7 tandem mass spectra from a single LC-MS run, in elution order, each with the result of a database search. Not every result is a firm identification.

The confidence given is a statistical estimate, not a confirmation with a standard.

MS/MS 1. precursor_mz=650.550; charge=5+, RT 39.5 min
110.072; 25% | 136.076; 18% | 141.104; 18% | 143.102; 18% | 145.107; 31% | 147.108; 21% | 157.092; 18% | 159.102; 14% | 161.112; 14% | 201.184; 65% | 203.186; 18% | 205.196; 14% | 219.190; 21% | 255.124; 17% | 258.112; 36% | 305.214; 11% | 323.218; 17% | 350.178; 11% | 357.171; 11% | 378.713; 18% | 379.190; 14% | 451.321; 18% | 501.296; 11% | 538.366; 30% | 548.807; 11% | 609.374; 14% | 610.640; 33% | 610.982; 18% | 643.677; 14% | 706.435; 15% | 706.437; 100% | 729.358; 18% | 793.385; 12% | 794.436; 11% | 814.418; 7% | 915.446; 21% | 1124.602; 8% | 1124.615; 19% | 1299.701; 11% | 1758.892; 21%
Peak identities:
mz,ion
110.072,Imm-H
305.214,whole tag
451.321,y1
610.640,b16+++
706.437,y4
729.358,b19+++
794.436,y12-NH3++
814.418,b14-NH3++
915.446,b16++
1124.615,b8
1758.892,b15
Peptide: (itraq8)-GRPAPGFHHGDGPGNAVQEIMIPASK(itraq8)
Match confidence: 60%
Alternatives: nothing close

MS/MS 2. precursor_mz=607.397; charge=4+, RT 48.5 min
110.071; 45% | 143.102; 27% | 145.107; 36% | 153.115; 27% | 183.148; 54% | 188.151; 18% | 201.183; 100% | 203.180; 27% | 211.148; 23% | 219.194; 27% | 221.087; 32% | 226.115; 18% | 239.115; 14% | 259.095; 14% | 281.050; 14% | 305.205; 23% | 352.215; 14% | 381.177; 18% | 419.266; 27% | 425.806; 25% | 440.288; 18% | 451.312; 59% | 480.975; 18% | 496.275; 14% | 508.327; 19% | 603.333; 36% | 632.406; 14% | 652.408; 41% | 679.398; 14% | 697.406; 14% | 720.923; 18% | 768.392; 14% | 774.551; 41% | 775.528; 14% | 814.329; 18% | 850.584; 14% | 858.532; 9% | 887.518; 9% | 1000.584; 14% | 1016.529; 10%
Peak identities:
mz,ion
110.071,Imm-H
425.806,b2++
451.312,y1
652.408,b6++
720.923,b7++
774.551,y4
850.584,b2
Peptide: (itraq8)-K(itraq8)LPQVEHVLPLLK(itraq8)
Match confidence: 90%
Alternatives: nothing close

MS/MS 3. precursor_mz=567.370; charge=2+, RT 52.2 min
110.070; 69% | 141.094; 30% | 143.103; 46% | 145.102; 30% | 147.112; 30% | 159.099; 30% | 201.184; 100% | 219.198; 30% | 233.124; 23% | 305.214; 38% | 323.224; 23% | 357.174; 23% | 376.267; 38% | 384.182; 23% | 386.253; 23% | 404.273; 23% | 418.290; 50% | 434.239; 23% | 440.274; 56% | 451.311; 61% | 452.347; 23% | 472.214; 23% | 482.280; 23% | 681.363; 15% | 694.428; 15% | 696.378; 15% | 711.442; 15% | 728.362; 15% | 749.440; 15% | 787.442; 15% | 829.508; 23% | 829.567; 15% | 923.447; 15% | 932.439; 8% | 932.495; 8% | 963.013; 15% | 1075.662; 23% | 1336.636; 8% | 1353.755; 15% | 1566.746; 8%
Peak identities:
mz,ion
305.214,whole tag
418.290,b1
Peptide: (itraq8)-IIIAFPR
Match confidence: 60%
Alternatives: nothing close

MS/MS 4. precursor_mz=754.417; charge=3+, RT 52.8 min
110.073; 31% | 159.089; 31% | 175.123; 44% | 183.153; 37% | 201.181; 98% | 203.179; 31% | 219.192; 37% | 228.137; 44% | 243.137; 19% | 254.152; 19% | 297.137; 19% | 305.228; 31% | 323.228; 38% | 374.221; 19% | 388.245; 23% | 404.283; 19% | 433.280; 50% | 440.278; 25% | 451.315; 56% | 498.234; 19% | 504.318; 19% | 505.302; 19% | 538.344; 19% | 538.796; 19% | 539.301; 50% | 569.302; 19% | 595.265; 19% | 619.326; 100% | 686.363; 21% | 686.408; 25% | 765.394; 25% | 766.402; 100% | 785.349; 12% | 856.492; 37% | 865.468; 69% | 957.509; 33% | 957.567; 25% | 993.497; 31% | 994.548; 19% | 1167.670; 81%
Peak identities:
mz,ion
110.073,Imm-H
504.318,b2
539.301,y5
619.326,b3
686.363,y6
766.402,b4
856.492,y8
865.468,b5
957.509,y9
1167.670,y11
Peptide: (itraq8)-QADFVQTPITGIFGGHIR
Match confidence: 99%
Alternatives: nothing close

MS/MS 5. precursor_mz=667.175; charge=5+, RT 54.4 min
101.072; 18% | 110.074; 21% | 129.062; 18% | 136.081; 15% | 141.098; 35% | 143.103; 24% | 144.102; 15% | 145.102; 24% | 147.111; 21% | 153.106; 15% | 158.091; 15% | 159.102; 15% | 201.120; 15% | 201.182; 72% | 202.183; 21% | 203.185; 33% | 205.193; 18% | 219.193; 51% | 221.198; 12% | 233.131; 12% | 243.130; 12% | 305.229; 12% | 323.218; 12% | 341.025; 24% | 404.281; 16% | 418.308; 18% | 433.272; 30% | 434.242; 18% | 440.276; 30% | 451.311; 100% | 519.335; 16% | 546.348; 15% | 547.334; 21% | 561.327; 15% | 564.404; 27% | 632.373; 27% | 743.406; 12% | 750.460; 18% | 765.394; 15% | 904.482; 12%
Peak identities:
mz,ion
101.072,Imm-Q
110.074,Imm-H
433.272,b1
451.311,y1
561.327,b2
564.404,y2
632.373,b3
743.406,b17+++
750.460,y4
Peptide: (itraq8)-QQALTVSTDPEHRFELALQLGELK(itraq8)
Match confidence: 90%
Alternatives: nothing close

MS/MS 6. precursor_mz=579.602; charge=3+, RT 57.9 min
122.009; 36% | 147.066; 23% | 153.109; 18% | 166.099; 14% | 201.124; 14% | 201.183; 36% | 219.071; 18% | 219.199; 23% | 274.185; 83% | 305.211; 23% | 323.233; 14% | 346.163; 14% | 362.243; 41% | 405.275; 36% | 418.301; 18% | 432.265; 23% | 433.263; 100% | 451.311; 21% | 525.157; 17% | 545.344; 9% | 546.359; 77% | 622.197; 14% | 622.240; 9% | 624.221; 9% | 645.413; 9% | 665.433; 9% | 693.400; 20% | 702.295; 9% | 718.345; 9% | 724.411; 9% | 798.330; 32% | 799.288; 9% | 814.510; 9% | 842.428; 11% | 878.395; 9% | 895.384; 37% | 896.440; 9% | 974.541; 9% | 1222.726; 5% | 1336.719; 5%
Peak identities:
mz,ion
274.185,y2
305.211,whole tag
405.275,a2
546.359,b3
624.221,internal PC(mmts)YDV
798.330,y6
842.428,b5
895.384,y7
Peptide: (itraq8)-GAIFC(mmts)PPC(mmts)YDVR
Match confidence: 90%
Alternatives: nothing close

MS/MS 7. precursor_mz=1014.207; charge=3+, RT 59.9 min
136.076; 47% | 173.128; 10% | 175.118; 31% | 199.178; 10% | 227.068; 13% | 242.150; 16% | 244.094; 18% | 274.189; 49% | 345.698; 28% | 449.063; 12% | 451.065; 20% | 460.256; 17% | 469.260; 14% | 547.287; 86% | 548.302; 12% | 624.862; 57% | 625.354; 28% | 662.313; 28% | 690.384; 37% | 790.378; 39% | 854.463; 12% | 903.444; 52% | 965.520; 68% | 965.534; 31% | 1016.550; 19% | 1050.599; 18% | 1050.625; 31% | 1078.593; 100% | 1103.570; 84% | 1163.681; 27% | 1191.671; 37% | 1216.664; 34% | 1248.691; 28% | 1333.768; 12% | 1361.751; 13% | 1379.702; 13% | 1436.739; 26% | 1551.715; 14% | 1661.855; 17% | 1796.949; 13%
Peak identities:
mz,ion
136.076,Imm-Y
175.118,y1
242.150,internal QL
244.094,internal QD
274.189,y2
345.698,b3++
460.256,y4
547.287,y5
624.862,b8++
662.313,y6
690.384,b3
790.378,y7
903.444,y8
965.520,b5
1016.550,y9
1050.599,a6
1078.593,b6
1103.570,y10
1191.671,b7
1216.664,y11
1248.691,b8
1379.702,y12
1436.739,y13
Peptide: (itraq8)-RNDFQLIGIQDGYLSLLQDSGEVR
Match confidence: 99%
Alternatives: nothing close

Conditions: The analysed material came from Homo sapiens. Recorded for this sample: strain: Calu-3; material: cells. The peptides come from proteins digested with trypsin. MS/MS acquired on TripleTOF 5600.